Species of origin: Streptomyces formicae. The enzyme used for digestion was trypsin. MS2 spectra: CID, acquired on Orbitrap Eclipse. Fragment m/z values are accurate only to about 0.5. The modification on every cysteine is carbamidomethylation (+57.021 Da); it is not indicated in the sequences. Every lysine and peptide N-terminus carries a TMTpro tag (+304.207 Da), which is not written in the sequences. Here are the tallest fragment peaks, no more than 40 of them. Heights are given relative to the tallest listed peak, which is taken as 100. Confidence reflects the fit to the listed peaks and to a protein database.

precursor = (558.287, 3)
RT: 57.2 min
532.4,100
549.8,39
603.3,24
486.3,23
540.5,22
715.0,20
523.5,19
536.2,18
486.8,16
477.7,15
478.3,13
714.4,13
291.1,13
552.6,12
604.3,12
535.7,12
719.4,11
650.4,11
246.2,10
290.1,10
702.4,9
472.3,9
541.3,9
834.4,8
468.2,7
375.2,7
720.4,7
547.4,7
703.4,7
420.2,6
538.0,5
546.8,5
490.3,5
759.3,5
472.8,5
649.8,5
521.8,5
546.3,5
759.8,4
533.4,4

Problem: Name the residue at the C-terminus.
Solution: Arginine, R.

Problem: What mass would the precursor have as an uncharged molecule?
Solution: 1671.839 Da, found by subtracting 1.00728 from the m/z and multiplying the difference by 3.

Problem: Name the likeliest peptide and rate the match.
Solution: LEGDDHVLDEAR - 0.99

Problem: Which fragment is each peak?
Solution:
y2	246.2
y3	375.2
y7++	420.2
y4-H2O	472.3
b6++	486.3
y4	490.3
b7++	536.2
b2	547.4
parent-H2O+++	552.6
y5	603.3
b9++	649.8
y6	702.4
b10++	714.4
b4	719.4
b5	834.4

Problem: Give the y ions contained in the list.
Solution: y2, y3, y4, y5, y6 and y7.